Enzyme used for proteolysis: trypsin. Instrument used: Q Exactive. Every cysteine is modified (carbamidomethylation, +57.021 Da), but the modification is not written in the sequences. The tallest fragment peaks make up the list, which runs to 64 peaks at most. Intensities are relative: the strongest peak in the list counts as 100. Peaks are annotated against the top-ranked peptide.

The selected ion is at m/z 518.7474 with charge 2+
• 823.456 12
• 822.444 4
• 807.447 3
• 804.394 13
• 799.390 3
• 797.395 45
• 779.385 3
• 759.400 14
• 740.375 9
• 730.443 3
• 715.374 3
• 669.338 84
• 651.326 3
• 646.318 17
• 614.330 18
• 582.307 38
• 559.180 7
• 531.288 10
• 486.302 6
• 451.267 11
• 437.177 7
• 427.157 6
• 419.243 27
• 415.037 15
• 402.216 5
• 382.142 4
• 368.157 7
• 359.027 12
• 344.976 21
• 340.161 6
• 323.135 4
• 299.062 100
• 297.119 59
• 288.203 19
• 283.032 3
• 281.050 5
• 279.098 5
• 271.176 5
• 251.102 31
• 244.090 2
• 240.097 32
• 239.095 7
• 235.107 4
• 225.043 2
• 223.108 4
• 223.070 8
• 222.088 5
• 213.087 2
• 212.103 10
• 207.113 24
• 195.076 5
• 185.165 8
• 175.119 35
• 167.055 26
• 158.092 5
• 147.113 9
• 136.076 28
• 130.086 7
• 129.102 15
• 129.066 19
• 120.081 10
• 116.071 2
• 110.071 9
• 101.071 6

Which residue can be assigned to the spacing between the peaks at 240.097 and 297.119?
The spacing comes out at 57.022. That corresponds to glycine (G), residue mass 57.021.

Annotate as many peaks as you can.
ion	m/z
y1 +R	175.12
y2 +L	288.20
y3 +M	419.24
y4 +Y	582.31
y5 +S	669.34
y6 +A	740.38
y7 +G	797.40
b2 +[-17.0265]-QQ	240.10
b3 +G	297.12
b4 +A	368.16
y1-17	158.09
y2-17	271.18
y3-17	402.22
y5-18	651.33
y7-18	779.39
b2-18	222.09
b2-17	223.07
b5-18	437.18
a2	212.10
a4	340.16
GA internal	129.07
SY-28 internal	223.11
SY internal	251.10
SYM internal	382.14
imm Q	101.07
imm Y	136.08

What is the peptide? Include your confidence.
[-17.0265]-QQGASYMLR
Assignment confidence: 99%

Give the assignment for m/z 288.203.
The ion observed at m/z 288.203 is y2. It represents the last 2 residues (LR), charge 1+.

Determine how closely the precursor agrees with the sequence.
Taking 518.7477 as the calculated m/z, the error equals -0.5 ppm.

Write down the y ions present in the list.
y1, y2, y3, y4, y5, y6 and y7.